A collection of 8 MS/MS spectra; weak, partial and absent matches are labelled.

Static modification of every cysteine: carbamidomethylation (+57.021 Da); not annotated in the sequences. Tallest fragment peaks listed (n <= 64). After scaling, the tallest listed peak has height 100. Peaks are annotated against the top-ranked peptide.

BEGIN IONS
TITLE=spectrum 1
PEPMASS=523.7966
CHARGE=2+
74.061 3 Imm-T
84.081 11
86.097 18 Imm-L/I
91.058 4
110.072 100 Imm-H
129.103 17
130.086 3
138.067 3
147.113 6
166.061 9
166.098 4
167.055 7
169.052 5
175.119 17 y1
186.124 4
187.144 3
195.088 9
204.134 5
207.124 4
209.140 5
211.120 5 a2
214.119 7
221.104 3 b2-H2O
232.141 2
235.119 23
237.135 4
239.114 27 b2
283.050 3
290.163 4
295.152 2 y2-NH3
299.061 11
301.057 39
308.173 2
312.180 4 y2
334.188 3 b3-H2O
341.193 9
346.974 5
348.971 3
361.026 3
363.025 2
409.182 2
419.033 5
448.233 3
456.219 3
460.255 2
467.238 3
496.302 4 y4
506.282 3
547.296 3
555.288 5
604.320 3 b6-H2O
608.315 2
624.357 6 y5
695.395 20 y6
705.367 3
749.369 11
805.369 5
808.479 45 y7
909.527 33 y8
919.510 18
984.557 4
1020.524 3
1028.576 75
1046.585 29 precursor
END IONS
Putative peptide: HTLAQALHR
Est. probability: 99%
Calculated mass: 1045.5781 Da; Protein: Asparagine--tRNA ligase (asnS, A0A7H8UJM9)

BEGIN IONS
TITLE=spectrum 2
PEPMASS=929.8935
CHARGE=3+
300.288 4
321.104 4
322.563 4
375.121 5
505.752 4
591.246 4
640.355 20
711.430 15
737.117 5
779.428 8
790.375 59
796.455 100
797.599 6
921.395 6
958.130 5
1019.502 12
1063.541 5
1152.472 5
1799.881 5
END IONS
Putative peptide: YSLVCILAVVLFNVLVISLLRRAR
Est. probability: 60%
Runners-up: anything else 40%

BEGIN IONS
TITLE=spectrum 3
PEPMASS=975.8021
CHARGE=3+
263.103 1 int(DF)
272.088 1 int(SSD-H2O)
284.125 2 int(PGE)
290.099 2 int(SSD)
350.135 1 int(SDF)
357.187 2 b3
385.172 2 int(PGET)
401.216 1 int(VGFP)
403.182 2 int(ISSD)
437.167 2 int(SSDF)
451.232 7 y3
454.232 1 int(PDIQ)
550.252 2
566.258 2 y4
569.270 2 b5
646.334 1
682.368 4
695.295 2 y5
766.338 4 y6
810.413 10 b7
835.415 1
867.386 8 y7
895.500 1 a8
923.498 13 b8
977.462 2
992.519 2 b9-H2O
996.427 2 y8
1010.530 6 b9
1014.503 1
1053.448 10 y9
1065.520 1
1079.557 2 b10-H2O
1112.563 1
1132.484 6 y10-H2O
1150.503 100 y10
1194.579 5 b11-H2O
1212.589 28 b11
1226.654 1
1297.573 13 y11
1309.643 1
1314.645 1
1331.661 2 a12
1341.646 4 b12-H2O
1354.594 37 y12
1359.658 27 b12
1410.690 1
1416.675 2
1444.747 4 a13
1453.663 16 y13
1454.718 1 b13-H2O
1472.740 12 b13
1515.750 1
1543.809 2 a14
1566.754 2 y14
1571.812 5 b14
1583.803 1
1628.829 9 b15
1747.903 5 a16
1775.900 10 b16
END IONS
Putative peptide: EARPDIQISSDFIVGFPGETAEDFER
Est. probability: 99%
Calculated mass: 2924.3828 Da; Protein: tRNA-2-methylthio-N(6)-dimethylallyladenosine synthase (miaB, A0A7H8UJH4)

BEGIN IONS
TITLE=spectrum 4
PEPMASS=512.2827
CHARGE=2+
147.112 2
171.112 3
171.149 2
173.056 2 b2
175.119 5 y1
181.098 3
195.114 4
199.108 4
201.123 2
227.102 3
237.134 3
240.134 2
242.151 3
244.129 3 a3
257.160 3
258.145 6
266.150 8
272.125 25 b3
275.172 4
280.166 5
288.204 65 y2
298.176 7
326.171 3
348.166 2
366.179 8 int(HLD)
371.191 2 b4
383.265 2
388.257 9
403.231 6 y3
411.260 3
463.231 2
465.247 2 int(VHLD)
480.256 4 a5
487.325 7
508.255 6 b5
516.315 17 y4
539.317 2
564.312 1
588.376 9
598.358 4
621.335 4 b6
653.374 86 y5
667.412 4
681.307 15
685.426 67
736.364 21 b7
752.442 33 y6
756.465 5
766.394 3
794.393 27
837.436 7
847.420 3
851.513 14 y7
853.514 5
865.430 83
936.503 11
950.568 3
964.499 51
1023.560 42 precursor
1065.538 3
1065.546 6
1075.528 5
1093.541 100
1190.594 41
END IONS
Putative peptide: GDVVHLDLR
Est. probability: 99%
Calculated mass: 1022.5509 Da

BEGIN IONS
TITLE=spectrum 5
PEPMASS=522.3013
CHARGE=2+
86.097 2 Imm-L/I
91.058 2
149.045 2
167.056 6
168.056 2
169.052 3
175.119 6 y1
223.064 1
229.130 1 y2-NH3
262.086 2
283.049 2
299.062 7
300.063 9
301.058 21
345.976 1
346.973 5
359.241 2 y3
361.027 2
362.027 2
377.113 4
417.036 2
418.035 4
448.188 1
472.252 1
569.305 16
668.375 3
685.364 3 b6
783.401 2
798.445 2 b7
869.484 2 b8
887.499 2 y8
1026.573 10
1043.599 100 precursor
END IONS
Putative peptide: RAQVTELAR
Est. probability: 90%
Calculated mass: 1042.5883 Da

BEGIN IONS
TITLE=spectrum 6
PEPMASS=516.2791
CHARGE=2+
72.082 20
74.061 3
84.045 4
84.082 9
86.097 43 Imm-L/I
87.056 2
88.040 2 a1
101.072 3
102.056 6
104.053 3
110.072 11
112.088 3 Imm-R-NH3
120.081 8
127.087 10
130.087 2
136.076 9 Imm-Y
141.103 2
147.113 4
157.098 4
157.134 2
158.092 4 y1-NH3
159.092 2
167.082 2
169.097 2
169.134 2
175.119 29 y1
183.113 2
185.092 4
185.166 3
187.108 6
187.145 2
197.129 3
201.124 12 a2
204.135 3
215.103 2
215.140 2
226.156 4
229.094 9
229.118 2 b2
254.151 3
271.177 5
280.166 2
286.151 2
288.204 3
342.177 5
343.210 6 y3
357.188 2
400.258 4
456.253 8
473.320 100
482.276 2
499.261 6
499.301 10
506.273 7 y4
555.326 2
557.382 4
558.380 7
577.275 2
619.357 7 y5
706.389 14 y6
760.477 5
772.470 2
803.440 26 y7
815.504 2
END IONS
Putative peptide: DIPSLYPAR
Est. probability: 50%
Runners-up: DLPSLYPAR 50%
I/L variants: identical fragment masses.

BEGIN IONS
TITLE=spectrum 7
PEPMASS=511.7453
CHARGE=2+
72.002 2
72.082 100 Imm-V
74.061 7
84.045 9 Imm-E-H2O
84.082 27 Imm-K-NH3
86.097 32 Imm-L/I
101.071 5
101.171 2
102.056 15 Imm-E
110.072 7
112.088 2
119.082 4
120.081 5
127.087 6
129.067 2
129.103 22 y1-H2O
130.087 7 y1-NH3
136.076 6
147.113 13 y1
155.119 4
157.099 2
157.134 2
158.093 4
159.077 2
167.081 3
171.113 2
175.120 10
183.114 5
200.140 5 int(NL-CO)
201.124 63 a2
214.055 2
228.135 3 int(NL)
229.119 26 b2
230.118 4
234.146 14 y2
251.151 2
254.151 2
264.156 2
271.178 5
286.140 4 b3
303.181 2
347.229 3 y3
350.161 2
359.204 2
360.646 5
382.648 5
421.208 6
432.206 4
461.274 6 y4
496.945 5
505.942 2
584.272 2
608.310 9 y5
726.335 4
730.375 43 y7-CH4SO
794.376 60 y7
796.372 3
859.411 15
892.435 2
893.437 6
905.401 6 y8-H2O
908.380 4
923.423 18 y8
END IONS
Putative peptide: VEGEM(+15.99)NLSK
Est. probability: 99%
Calculated mass: 1021.4750 Da; Protein: RNA chaperone ProQ (proQ, A0ABD0BR87)

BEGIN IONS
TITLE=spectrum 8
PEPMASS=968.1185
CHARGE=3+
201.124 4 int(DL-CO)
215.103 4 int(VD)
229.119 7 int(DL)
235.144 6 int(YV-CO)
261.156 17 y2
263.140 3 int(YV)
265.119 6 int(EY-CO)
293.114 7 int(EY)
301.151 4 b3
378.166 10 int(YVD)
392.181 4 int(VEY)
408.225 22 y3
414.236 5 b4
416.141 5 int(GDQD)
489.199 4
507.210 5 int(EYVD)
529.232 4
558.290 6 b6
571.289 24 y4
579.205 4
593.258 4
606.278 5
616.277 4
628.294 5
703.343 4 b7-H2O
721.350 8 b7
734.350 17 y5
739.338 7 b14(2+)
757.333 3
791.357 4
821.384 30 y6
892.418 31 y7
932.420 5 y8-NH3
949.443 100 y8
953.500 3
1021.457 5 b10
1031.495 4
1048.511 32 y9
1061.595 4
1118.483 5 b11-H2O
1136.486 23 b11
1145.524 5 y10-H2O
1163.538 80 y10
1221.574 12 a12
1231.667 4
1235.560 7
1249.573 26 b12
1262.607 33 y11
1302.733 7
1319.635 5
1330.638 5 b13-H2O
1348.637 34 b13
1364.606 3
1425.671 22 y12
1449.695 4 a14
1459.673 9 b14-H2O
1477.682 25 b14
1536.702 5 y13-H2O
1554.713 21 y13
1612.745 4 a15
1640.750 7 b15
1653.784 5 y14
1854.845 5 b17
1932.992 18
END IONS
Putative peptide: GKDLGSYGDQDLVEYVDVGASYYFNK
Est. probability: 50%
Runners-up: GKDIGSYGDQDLVEYVDVGASYYFNK 50%
I/L variants: identical fragment masses.

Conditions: Organism: Enterobacter cloacae. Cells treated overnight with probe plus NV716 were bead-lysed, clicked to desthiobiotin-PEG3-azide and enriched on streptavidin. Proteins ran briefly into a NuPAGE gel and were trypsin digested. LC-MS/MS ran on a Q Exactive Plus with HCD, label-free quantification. Proteins were cut into peptides with trypsin. Run on Q Exactive Plus. Multiply charged fragments may be listed at their singly charged m/z, since the data were charge-deconvoluted.